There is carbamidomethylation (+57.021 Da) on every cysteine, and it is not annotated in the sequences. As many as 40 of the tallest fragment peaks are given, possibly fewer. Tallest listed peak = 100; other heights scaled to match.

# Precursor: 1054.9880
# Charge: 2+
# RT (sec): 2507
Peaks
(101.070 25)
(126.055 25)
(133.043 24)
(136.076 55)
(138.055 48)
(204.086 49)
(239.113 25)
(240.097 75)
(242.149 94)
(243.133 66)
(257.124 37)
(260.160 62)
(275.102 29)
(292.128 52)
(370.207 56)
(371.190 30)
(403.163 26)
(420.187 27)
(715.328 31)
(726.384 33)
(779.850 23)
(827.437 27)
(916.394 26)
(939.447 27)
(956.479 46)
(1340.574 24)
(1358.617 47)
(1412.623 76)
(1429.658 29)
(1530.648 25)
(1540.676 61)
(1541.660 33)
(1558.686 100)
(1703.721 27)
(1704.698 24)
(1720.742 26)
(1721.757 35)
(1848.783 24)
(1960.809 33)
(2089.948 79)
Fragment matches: 1558.69 b13; 242.15 y2-H2O; 1412.62 b12-NH3; 240.10 b2-NH3; 243.13 y2-NH3; 260.16 y2; 1540.68 b13-H2O; 370.21 b3; 136.08 Imm-Y; 292.13 internal YQ; 1358.62 b11; 956.48 b8; 257.12 b2; 1721.76 b14; 1541.66 b13-NH3; 726.38 b6; 715.33 b12²⁺; 371.19 y3-NH3; 1429.66 b12; 420.19 internal YQQ; 939.45 b8-NH3; 827.44 b7; 1703.72 b14-H2O; 916.39 b15-H2O²⁺; 101.07 a1; 239.11 b2-H2O; 133.04 Imm-C(cam); 779.85 b13²⁺
ID: QQIRAETECQNAEYQQL
Chance of being right: 0.99
Chemical formula: C86H137N27O33S; Theoretical neutral mass: 2107.9593 Da; Cleavages seen: 10 of 16; Source protein: Keratin, type I cytoskeletal 10 (Krt10, P02535); Protein positions: 417-433; Species: Mus musculus; Neutral mass: 2107.961 Da

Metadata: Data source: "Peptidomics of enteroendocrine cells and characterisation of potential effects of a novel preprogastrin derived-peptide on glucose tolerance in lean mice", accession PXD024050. The sample material stems from Mus musculus. Proteolytic digestion was not part of the sample preparation. Measured on Q Exactive.